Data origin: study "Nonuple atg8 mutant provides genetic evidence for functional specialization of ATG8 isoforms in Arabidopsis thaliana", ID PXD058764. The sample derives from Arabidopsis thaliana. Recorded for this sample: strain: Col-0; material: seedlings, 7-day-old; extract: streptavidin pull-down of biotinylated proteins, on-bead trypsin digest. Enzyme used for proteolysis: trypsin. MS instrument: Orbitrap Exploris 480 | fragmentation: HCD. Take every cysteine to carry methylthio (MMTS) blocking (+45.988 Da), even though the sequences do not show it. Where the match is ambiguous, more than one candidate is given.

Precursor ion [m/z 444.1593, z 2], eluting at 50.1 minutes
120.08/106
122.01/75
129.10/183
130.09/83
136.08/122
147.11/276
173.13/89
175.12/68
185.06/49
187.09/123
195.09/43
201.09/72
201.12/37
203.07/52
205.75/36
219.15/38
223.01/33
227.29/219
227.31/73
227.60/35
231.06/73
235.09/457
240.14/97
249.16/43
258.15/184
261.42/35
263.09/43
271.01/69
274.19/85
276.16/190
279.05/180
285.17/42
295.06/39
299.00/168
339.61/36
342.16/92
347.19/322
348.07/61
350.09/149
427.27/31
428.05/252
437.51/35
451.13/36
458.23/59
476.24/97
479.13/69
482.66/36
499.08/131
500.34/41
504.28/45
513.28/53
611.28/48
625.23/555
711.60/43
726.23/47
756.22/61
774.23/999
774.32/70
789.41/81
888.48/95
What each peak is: 147.11 = y1, 276.16 = y2, 347.19 = y3, 476.24 = y4, 625.23 = y5, 774.23 = y6, 263.09 = b2, 129.10 = y1-H2O, 130.09 = y1-NH3, 258.15 = y2-H2O, 458.23 = y4-H2O, 756.22 = y6-H2O, 235.09 = a2, 201.09 = internal EA, 271.01 = internal CC-CO, 279.05 = internal CE, 299.00 = internal CC, 350.09 = internal CEA, 428.05 = internal CCE, 479.13 = internal CEAE, 499.08 = internal CCEA
Sequence: ICCEAEK
Confidence: 99%
Modifications: only the fixed ones
Theoretical neutral mass: 886.3057 Da
Precursor error: -1.9 ppm
Explained intensity: 65%
Bond coverage: 6 of 6
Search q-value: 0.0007
Neutral mass: 886.304 Da